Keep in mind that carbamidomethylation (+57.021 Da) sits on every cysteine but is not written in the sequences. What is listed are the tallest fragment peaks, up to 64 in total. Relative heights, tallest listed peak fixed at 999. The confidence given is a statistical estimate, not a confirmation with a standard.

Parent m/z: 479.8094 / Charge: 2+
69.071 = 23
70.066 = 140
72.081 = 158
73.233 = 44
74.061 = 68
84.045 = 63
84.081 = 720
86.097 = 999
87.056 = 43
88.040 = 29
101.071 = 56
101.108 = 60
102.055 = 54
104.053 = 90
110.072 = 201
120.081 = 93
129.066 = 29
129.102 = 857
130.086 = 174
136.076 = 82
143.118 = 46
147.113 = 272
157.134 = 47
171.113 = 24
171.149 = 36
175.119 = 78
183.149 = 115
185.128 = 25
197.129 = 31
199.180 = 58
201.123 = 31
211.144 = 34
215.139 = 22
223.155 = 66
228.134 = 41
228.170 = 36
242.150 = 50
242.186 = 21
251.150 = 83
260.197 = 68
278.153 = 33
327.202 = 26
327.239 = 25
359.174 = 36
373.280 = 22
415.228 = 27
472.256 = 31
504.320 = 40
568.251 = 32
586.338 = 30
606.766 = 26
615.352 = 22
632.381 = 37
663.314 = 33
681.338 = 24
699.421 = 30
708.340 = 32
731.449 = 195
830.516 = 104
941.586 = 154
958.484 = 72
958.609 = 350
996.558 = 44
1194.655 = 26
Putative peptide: KVVQMLLK
Match confidence: firm, 99%
Chemical formula: C44H83N11O10S | Bonds covered: 7 of 7 | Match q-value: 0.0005 | Observed mass: 957.604 Da | Order not fixed by the main ion series: none
Assignments: imm. L/I = 86.097; y(1)-H2O = 129.102; imm. K-NH3 = 84.081; precursor = 958.609; y(1) = 147.113; y(6) = 731.449; y(1)-NH3 = 130.086; imm. V = 72.081; y(7) = 830.516; imm. M = 104.053; y(2) = 260.197; imm. Q-NH3 = 84.045; a(1) = 101.108; imm. Q = 101.071; y(4) = 504.320; y(5) = 632.381; int(VQM) = 359.174; b(2) = 228.170; b(2)-NH3 = 211.144; int(VQML) = 472.256; b(6) = 699.421; b(5) = 586.338; int(VVQ) = 327.202; b(3) = 327.239; y(3) = 373.280; y(5)-NH3 = 615.352; y(2)-H2O = 242.186

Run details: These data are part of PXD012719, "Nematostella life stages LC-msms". Organism: Nematostella vectensis. The sample was digested using trypsin. Recorded on Q Exactive. Peaks come from MaxQuant's processed lists, in which most multiply charged fragments are given as 1+.